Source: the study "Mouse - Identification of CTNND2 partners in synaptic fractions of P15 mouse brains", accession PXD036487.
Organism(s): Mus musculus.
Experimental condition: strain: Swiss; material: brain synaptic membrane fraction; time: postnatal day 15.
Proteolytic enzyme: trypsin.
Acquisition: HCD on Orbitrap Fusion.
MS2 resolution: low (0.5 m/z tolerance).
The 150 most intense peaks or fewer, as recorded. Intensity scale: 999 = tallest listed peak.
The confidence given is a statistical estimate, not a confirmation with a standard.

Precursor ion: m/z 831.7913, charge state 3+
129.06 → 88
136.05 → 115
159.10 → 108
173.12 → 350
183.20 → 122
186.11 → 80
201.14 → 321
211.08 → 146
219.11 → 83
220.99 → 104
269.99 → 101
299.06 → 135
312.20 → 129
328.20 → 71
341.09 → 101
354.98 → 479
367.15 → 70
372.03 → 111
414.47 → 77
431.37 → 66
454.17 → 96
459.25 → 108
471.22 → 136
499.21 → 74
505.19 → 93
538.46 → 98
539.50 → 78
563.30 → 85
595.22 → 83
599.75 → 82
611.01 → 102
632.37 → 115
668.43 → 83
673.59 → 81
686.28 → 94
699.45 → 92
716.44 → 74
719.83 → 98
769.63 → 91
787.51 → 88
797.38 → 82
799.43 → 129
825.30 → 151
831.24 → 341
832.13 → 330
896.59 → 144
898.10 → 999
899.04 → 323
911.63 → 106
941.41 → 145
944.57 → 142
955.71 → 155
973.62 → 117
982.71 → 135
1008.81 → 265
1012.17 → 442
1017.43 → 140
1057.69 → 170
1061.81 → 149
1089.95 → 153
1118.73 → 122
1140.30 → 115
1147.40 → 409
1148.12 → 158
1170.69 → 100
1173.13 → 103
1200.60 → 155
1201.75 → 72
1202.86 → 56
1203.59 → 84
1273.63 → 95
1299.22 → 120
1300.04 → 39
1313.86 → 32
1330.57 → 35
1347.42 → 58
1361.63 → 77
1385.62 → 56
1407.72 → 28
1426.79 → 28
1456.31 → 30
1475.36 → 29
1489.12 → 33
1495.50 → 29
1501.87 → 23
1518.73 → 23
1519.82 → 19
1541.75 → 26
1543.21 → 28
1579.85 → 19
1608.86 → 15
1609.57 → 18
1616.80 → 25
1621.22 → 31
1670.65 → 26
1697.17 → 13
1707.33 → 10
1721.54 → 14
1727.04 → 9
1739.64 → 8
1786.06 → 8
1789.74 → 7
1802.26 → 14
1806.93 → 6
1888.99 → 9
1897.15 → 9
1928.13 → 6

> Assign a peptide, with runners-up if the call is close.
1. SLGNVLDPRDIISGQELQVLQAK (99%)

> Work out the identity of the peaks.
129.06 y1-H2O; 173.12 a2; 183.20 b2-H2O; 201.14 b2; 328.20 y3-H2O; 372.03 b4; 454.17 b5-NH3; 459.25 y4; 471.22 b5; 668.43 y6-H2O; 686.28 y6; 699.45 b7; 719.83 b14++; 799.43 y7; 898.10 y16++; 955.71 y17++; 1012.17 y18++; 1061.81 y19++; 1118.73 y20++; 1147.40 y21++; 1200.60 y11; 1201.75 y11 isotope; 1203.59 y22++; 1313.86 y12; 1426.79 y13; 1541.75 y14

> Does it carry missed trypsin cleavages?
1, after R9.

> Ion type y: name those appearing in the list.
y4, y6, y7, y11, y12, y13, y14, y16, y17, y18, y19, y20, y21 and y22.